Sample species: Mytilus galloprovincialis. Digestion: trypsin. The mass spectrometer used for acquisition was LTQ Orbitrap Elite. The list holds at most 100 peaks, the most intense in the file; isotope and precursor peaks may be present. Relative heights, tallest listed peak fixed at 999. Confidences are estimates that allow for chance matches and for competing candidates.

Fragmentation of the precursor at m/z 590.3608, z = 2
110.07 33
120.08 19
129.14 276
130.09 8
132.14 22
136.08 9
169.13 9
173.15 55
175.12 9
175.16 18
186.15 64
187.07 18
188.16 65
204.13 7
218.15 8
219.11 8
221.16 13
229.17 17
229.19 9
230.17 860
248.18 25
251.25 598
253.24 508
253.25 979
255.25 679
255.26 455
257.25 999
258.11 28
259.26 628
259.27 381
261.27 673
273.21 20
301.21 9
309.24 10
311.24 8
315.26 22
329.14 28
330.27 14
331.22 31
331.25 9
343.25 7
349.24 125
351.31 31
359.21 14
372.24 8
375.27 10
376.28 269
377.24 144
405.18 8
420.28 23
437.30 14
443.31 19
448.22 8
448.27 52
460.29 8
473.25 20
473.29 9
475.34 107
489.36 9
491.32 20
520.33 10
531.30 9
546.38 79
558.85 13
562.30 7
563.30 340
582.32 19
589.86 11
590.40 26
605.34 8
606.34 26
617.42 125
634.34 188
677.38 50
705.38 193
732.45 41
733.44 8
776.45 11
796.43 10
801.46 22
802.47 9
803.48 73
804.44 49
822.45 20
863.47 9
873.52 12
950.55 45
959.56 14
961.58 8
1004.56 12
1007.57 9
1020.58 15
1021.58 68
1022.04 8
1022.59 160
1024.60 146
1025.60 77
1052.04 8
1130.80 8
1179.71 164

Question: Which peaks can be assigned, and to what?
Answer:
230.17	cleaved tag
563.30	b3
129.14	reporter
376.28	y1
705.38	b5
634.34	b4
1179.71	precursor
377.24	b1
349.24	a1
617.42	y4
475.34	y2
546.38	y3
803.48	y6
448.27	b2
677.38	a5
732.45	y5
606.34	a4
420.28	a2
120.08	imm(F)

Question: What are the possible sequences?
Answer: (tmt)-FADAAVK(tmt)
Certainty: firm

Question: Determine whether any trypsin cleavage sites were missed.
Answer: No.

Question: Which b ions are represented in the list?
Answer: b1, b2, b3, b4 and b5.

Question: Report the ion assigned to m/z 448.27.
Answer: The peak at m/z 448.27 is the ion b2, which here means the first 2 residues (FA), charge 1+.